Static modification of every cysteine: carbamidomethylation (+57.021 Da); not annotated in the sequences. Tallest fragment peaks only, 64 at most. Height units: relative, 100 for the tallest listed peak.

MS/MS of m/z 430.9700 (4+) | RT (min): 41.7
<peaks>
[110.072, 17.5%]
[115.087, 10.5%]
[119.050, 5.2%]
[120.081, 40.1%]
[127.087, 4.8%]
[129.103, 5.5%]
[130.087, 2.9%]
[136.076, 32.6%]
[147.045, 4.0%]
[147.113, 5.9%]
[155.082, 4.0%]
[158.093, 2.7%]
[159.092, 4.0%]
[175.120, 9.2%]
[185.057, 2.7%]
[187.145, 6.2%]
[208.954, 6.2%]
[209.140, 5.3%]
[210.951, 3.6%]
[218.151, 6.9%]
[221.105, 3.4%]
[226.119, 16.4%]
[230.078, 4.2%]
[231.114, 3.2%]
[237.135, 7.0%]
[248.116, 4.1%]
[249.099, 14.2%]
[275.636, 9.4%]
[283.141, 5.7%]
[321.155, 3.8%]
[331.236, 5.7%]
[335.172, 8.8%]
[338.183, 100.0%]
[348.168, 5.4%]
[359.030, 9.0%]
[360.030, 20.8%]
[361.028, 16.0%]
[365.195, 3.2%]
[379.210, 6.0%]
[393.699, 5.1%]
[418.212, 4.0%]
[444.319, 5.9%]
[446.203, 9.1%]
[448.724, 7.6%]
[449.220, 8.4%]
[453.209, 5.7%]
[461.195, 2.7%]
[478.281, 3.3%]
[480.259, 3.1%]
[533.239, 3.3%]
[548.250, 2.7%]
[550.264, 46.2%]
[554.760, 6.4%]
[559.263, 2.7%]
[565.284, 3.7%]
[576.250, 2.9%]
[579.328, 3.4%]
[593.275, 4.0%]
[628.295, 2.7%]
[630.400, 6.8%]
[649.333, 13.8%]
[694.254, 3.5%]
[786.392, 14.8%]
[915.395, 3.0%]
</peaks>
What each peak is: y1 = 175.120; y2 = 338.183; y3 = 453.209; y4 = 550.264; y4++ = 275.636; y5 = 649.333; y6 = 786.392; y6++ = 393.699; b4 = 446.203; b5 = 593.275; y1-NH3 = 158.093; y2-NH3 = 321.155; y4-NH3 = 533.239; y7-H2O++ = 448.724; y7-NH3++ = 449.220; b5-NH3 = 576.250; a4 = 418.212; internal GP-CO = 127.087; internal GP = 155.082; internal HV-CO = 209.140; internal PQ = 226.119; internal HV = 237.135; internal GPQ = 283.141; internal QHV = 365.195; internal LQH = 379.210; internal LQHV = 478.281; internal TLQH = 480.259; Imm-H = 110.072; Imm-F = 120.081; Imm-Y = 136.076
Interpretation: YGPQFTLQHVPDYR (very high)
Formula: C80H113N21O22; Explained intensity: 66%; Order not fixed by the main ion series: Y1-Q4, T6-Q8

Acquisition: The material is from Homo sapiens. The protease here was trypsin. Fragmentation technique: HCD.